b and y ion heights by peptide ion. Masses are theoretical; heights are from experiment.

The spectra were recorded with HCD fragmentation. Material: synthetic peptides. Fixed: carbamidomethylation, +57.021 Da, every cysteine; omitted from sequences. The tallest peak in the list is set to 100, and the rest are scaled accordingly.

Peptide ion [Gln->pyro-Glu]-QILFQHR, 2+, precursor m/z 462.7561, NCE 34
```
587.3049 = 100 [y4]
440.2365 = 83 [y3]
312.1779 = 48 [y2]
175.1190 = 35 [y1]
294.1561 = 33 [y4++]
700.3889 = 32 [y5]
350.6981 = 22 [y5++]
338.2074 = 19 [b3]
225.1234 = 4 [b2]
485.2758 = 3 [b4]
```

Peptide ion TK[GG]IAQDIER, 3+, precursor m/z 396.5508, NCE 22
```
532.2725 = 100 [y4]
304.1616 = 51 [y2]
417.2456 = 40 [y3]
457.2769 = 29 [b3]
528.3140 = 28 [b4]
344.1928 = 27 [b2]
771.3995 = 21 [b6]
660.3311 = 20 [y5]
264.6606 = 11 [b4++]
175.1190 = 8 [y1]
328.6899 = 8 [b5++]
386.2034 = 8 [b6++]
731.3682 = 8 [y6]
656.3726 = 7 [b5]
209.1264 = 6 [y3++]
330.6692 = 5 [y5++]
266.6399 = 4 [y4++]
422.7298 = 4 [y7++]
366.1878 = 3 [y6++]
229.1421 = 2 [b3++]
543.7988 = 2 [y8++]
844.4523 = 2 [y7]
```

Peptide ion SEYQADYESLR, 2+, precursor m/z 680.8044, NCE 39
```
667.3409 = 100 [y5]
853.4050 = 96 [y7]
217.0819 = 67 [b2]
782.3679 = 47 [y6]
375.2350 = 40 [y3]
175.1190 = 38 [y1]
981.4636 = 34 [y8]
1144.5270 = 23 [y9]
504.2776 = 19 [y4]
380.1452 = 13 [b3]
288.2030 = 8 [y2]
```

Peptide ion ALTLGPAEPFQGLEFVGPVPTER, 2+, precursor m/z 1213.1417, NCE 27
```
755.4046 = 100 [y7]
1672.8694 = 100 [y15]
502.2620 = 65 [y4]
1014.0153 = 52 [y19++]
985.5045 = 51 [y18++]
753.4141 = 40 [b8]
1300.6896 = 27 [y12]
1001.5414 = 19 [y9]
286.1761 = 18 [b3]
854.4730 = 18 [y8]
698.3832 = 16 [y6]
836.9383 = 16 [y15++]
1070.5573 = 16 [y20++]
1130.5841 = 16 [y10]
456.2816 = 12 [b5]
1970.0018 = 11 [y18]
1670.8788 = 10 [b16]
1801.9119 = 10 [y16]
624.3715 = 9 [b7]
1428.7482 = 9 [y13]
175.1190 = 6 [y1]
1182.6154 = 6 [b12]
1121.0812 = 5 [y21++]
1125.5939 = 5 [b11]
1243.6681 = 5 [y11]
185.1284 = 4 [b2]
901.4596 = 4 [y16++]
997.5353 = 4 [b10]
1424.7421 = 4 [b14]
1575.8165 = 4 [y14]
304.1616 = 3 [y2]
399.2602 = 3 [b4]
405.2092 = 3 [y3]
1295.6995 = 3 [b13]
1571.8104 = 3 [b15]
1924.0215 = 3 [b19]
850.4669 = 2 [b9]
1872.9491 = 2 [y17]
601.3304 = 1 [y5]
```

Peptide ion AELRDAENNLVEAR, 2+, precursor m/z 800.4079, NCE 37
```
700.3680 = 100 [y12++]
246.1561 = 84 [y2]
1130.5437 = 42 [y10]
175.1190 = 40 [y1]
1013.4647 = 37 [b9]
1015.5167 = 36 [y9]
201.0870 = 31 [b2]
1354.6598 = 29 [b12]
815.4370 = 22 [y7]
585.2991 = 19 [b5]
1126.5487 = 17 [b10]
375.1987 = 16 [y3]
785.3788 = 14 [b7]
899.4218 = 14 [b8]
944.4796 = 12 [y8]
507.2360 = 11 [b9++]
1225.6172 = 11 [b11]
701.3940 = 9 [y6]
470.2722 = 8 [b4]
474.2671 = 7 [y4]
450.2145 = 6 [b8++]
587.3511 = 6 [y5]
```

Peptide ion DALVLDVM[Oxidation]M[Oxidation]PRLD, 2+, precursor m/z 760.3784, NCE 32
```
300.1554 = 100 [b3]
1121.5330 = 41 [y9]
187.0713 = 33 [b2]
1008.4489 = 33 [y8]
399.2238 = 28 [b4]
500.2827 = 18 [y4]
794.3535 = 13 [y6]
893.4219 = 13 [y7]
647.3181 = 9 [y5]
1220.6013 = 9 [y10]
561.2701 = 3 [y9++]
627.3348 = 3 [b6]
447.2146 = 2 [y7++]
512.3079 = 2 [b5]
504.7281 = 1 [y8++]
726.4033 = 1 [b7]
```

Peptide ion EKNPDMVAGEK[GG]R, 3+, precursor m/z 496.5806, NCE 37
```
674.3580 = 100 [y5]
603.3209 = 69 [y4]
417.2568 = 27 [y2]
546.2994 = 14 [y3]
715.3079 = 14 [b6]
773.4265 = 14 [y6]
584.2675 = 13 [b5]
175.1190 = 12 [y1]
372.1878 = 10 [b3]
258.1448 = 7 [b2]
273.6534 = 6 [y3++]
337.6826 = 4 [y5++]
904.4669 = 3 [y7]
302.1641 = 2 [y4++]
814.3763 = 2 [b7]
1019.4938 = 1 [y8]
```

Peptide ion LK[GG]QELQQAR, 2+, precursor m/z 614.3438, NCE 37
```
872.4584 = 100 [y7]
744.3999 = 39 [y6]
615.3573 = 24 [y5]
502.2732 = 16 [y4]
175.1190 = 10 [y1]
374.2146 = 10 [y3]
246.1561 = 7 [y2]
557.8018 = 7 [y8++]
1114.5963 = 6 [y8]
356.2292 = 5 [b2]
484.2878 = 5 [b3]
613.3304 = 2 [b4]
```

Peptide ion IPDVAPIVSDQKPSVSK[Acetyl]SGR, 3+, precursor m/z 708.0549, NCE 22
```
813.9441 = 100 [y15++]
849.4626 = 50 [y16++]
956.5104 = 50 [y18++]
859.4632 = 42 [y8]
1005.0367 = 30 [y19++]
708.8757 = 28 [y13++]
496.2766 = 22 [b5]
558.3120 = 22 [y10++]
898.9969 = 16 [y17++]
211.1441 = 14 [b2]
425.2395 = 14 [b4]
1007.5408 = 12 [b10]
430.2352 = 10 [y8++]
326.1711 = 8 [b3]
1135.5994 = 8 [b11]
659.3415 = 6 [y12++]
805.4818 = 6 [b8]
494.2827 = 4 [y9++]
706.4134 = 4 [b7]
987.5582 = 2 [y9]
```

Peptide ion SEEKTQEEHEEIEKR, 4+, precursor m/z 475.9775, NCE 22
```
562.2761 = 100 [y13+++]
217.0819 = 21 [b2]
605.2903 = 11 [y14+++]
519.2619 = 9 [y12+++]
470.7460 = 6 [y7++]
599.7886 = 5 [y9++]
678.7811 = 5 [b11++]
273.1739 = 3 [y4++]
357.1806 = 3 [y8+++]
535.2673 = 3 [y8++]
714.3417 = 3 [y11++]
337.6952 = 2 [y5++]
402.2165 = 2 [y6++]
549.7385 = 2 [b9++]
614.2598 = 2 [b10++]
303.2139 = 1 [y2]
346.1245 = 1 [b3]
432.2565 = 1 [y3]
452.8565 = 1 [b11+++]
481.2091 = 1 [b8++]
832.3683 = 1 [b7]
```

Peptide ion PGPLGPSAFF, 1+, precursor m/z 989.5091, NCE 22
```
824.4301 = 100 [b9]
835.4349 = 76 [y8]
677.3617 = 73 [b8]
625.2980 = 50 [y6]
568.2766 = 36 [y5]
422.2398 = 23 [b5]
892.4564 = 15 [y9]
606.3246 = 14 [b7]
365.2183 = 10 [b4]
313.1547 = 4 [y2]
519.2925 = 3 [b6]
738.3821 = 3 [y7]
155.0815 = 2 [b2]
```